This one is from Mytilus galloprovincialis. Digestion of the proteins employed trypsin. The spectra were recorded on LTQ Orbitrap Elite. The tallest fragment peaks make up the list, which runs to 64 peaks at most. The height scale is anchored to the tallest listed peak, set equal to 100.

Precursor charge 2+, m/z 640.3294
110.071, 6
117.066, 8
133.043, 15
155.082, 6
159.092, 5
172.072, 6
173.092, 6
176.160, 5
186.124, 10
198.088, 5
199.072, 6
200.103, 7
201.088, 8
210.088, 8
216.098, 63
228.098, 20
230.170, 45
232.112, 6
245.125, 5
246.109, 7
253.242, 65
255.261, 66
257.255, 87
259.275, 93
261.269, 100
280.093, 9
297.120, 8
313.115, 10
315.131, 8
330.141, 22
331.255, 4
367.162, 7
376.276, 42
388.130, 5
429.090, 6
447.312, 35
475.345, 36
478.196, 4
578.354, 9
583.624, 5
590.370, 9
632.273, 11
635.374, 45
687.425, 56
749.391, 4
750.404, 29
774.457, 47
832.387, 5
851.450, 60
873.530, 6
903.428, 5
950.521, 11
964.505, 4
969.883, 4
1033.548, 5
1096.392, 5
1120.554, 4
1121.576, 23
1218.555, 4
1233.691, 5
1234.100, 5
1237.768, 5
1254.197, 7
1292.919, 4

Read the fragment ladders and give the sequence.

The neutral mass calculated from the precursor m/z 640.3294 and charge 2+ is 1278.644 Da.

y-ion ladder, read starting at the C-terminus, from H2O plus a proton (19.018):
y1 376.276: +357.258 = K(+229.16)
y2 447.312: +71.036 = A
y3 578.354: +131.042 = M
y4 635.374: +57.020 = G
y5 750.404: +115.030 = D
y6 851.450: +101.046 = T
y7 950.521: +99.071 = V
From the end of the y ladder to the whole peptide (MH+): 329.13 = an unresolved gap

From a start of one proton (1.007), the b ions read from the N-terminal end:
b2 216.098: +215.091 = possibly N + T, or Q + S (order not shown)
b3 330.141: +114.043 = N

From these steps alone: <215.091>NVTDGMAK[TMT6plex].

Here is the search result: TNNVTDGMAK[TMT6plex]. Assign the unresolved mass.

The gap of 215.091 is TN, calculated 215.091.
The peptide's calculated mass is 1278.644 Da.

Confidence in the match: 0.99
Fragment assignments: 376.276 y1 | 447.312 y2 | 578.354 y3 | 635.374 y4 | 750.404 y5 | 851.450 y6 | 950.521 y7 | 216.098 b2 | 330.141 b3 | 198.088 b2-H2O | 199.072 b2-NH3 | 313.115 b3-NH3 | 230.170 tag ion